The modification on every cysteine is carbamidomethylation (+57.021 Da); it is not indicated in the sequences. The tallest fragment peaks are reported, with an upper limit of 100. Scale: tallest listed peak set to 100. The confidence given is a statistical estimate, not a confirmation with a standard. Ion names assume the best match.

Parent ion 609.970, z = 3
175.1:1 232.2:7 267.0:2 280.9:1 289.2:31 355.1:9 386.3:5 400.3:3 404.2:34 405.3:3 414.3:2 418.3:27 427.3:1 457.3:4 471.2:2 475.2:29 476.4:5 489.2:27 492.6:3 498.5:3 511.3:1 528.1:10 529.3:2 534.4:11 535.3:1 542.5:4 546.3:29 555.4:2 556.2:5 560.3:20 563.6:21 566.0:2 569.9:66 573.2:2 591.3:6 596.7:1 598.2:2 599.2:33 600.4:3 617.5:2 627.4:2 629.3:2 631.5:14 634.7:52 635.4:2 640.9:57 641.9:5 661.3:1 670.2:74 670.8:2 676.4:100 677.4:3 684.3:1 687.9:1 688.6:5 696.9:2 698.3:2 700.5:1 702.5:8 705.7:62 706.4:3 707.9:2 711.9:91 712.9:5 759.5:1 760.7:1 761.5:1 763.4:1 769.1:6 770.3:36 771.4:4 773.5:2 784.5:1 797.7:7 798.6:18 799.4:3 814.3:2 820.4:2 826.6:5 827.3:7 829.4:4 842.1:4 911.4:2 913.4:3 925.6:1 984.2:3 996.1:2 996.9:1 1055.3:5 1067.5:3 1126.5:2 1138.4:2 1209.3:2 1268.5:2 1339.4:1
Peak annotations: 232.2 -> y2 +GR, 418.3 -> y4 +AD, 489.2 -> y5 +A, 560.3 -> y6 +A, 631.5 -> y7 +A, 702.5 -> y8 +A, 773.5 -> y9 +A, 829.4 -> y20++, 386.3 -> b9++, 913.4 -> b11 +AA, 457.3 -> b11++, 528.1 -> b13++ +AA, 563.6 -> b14++ +A, 599.2 -> b15++ +A, 634.7 -> b16++ +A, 670.2 -> b17++ +A, 705.7 -> b18++ +A, 400.3 -> y4-H2O, 826.6 -> y10-H2O
Candidate: LGRGGDSGAAAAAAAAAAADGR
Reliability: confident
Chemical formula: C72H122N28O28
Protein's organism: Trichonephila clavipes
Precursor neutral mass: 1826.888 Da
Order taken from the database: L1-G2, R3-A9, A19-D20, G21-R22

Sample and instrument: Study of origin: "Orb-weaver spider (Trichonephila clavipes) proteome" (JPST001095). organism=Trichonephila clavipes. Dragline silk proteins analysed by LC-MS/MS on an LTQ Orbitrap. Sample details: material: dragline silk. Proteolysis was carried out with trypsin. Instrument of acquisition: LTQ Orbitrap. Fragment masses are of low resolution, good to about 0.5 m/z.